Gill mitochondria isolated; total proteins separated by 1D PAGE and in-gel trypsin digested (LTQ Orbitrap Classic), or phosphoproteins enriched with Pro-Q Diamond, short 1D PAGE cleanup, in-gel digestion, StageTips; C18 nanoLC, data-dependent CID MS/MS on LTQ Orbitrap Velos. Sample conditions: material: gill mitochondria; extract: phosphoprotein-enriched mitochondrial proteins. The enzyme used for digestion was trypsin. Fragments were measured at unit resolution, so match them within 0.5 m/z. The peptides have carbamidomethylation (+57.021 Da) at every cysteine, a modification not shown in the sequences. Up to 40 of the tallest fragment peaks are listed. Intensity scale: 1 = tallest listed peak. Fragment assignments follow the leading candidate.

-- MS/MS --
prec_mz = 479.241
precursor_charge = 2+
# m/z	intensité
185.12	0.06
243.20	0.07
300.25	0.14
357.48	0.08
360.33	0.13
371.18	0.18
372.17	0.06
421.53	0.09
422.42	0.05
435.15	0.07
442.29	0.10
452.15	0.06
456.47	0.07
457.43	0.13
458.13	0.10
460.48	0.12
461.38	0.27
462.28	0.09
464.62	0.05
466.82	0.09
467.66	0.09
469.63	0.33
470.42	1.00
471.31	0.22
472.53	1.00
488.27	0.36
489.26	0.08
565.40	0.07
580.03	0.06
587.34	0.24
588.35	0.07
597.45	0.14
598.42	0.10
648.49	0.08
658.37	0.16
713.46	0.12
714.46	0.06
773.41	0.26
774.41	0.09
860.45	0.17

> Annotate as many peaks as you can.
[(360.33, "y3 +ANR"), (488.27, "y4 +Q"), (587.34, "y5 +V"), (658.37, "y6 +A"), (773.41, "y7 +D"), (860.45, "y8 +S"), (185.12, "b2 +PS"), (300.25, "b3 +D"), (371.18, "b4 +A"), (452.15, "b5-H2O"), (442.29, "a5"), (470.42, "precursor-H2O^2"), (372.17, "b4+i"), (489.26, "y4+i"), (588.35, "y5+i"), (774.41, "y7+i")]

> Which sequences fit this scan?
PSDAVQANR, 99%

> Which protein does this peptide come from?
Cytochrome P450 2C3 (CGI_10028309, K1Q661), residues 43 to 51; number of other genes with the same peptide: 1.

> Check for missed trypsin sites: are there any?
No missed cleavages.